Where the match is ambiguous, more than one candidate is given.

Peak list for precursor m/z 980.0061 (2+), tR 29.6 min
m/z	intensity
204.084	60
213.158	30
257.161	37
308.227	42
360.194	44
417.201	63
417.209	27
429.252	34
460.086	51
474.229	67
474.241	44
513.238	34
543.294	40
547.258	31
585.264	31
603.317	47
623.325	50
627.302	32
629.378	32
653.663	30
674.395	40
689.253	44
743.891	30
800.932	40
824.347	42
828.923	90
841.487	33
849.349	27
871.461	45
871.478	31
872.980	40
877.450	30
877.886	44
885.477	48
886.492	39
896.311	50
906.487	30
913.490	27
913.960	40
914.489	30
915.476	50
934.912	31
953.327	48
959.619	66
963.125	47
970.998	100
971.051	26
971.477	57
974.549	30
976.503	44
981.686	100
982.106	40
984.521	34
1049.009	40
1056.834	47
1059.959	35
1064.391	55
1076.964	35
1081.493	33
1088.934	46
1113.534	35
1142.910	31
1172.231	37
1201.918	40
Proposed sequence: LVNSFLKGGGGGGGGGGLGGGLGN, 0.90
Modified residues: none
Monoisotopic mass: 1957.9970 Da
Error: +0.3 ppm
Intensity explained: 22%
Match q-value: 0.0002
Precursor neutral mass: 1957.998 Da
Order not shown by the fragments: L1-V2, N3-L6, K7-L18, G23-N24
Matched peaks:
* 213.16 = b2
* 360.19 = y4
* 417.21 = y5
* 474.23 = y6
* 543.29 = b5-H2O
* 627.30 = y8-NH3
* 674.40 = b6
* 828.92 = b21^2
* 841.49 = b8-H2O
* 885.48 = b22^2
* 971.00 = parent-H2O^2
* 971.48 = parent-NH3^2

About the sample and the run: Sample origin: Mus musculus. The sample: material: kidney; extract: endogenous peptide extract. The peptides were measured without protease digestion. These spectra were measured on timsTOF HT.